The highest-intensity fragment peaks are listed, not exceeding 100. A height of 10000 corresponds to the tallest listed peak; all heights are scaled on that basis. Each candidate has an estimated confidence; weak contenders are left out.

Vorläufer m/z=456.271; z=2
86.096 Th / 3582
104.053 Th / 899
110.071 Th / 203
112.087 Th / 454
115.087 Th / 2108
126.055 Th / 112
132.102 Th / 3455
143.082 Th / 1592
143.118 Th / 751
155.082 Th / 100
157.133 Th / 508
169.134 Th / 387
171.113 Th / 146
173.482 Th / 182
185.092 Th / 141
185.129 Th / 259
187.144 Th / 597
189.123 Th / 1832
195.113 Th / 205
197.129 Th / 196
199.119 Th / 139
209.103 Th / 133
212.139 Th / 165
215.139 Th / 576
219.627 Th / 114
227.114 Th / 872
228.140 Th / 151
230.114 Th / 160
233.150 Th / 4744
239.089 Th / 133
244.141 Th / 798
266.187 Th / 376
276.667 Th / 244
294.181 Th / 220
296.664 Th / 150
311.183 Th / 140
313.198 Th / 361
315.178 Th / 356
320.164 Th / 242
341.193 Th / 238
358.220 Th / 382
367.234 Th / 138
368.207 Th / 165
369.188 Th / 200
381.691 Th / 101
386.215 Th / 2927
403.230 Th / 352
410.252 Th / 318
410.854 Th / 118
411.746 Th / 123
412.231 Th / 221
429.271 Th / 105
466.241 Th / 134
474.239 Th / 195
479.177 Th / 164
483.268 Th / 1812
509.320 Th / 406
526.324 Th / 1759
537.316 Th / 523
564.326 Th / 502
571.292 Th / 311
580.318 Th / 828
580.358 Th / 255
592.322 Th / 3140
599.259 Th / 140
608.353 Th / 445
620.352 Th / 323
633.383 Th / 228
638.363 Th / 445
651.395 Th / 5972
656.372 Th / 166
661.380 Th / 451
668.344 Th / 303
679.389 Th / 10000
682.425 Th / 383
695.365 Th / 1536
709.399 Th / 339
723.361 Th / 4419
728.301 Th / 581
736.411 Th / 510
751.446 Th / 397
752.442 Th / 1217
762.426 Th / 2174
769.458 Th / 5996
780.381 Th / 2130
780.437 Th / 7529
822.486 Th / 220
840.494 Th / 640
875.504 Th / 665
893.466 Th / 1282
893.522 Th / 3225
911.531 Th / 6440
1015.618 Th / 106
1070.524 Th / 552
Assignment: AASRPPVTL
Estimated confidence: 0.99
Theoretical neutral mass: 910.5236 Da
Explained intensity: 67%
Bond coverage: 8 of 8
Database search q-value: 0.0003
Neutral mass: 910.527 Da
Order not fixed by the main ion series: none
Peak identities:
86.096	imm. L/I
112.087	imm. R-NH3
115.087	a2+
132.102	y1+
143.082	b2+
169.134	int. PV-CO
195.113	int. PP
197.129	int. PV
215.139	y2-H2O+
230.114	b3+
233.150	y2+
294.181	int. PPV
315.178	int. ASR
358.220	a4+
368.207	b4-H2O+
369.188	b4-NH3+
386.215	b4+
411.746	y8-H2O++
412.231	int. ASRP
429.271	y4+
466.241	b5-NH3+
483.268	b5+
526.324	y5+
580.318	b6+
651.395	a7+
661.380	b7-H2O+
679.389	b7+
682.425	y6+
751.446	y7-H2O+
752.442	a8+
762.426	b8-H2O+
769.458	y7+
780.437	b8+
822.486	y8-H2O+
840.494	y8+
911.531	prec+
Another precursor seems to contribute: RSPPPGMGL (2+), giving y2+ 189.123, b2+ 244.141, y3+ 320.164, b3+ 341.193, y5+ 474.239, y6+ 571.292, b6+ 592.322, y7+ 668.344, b7+ 723.361, b8+ 780.381

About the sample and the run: Sample species: Homo sapiens. The sample: run type: fraction series; strain: SK-N-MC expressing HLA-A*02:01; material: cells; health: Ewing sarcoma; treatment: untreated; extract: HLA class I peptides (bb7.2 immunoprecipitation); fraction: 6. Peptides analyzed as is, no protease digest. Recorded on Orbitrap Fusion.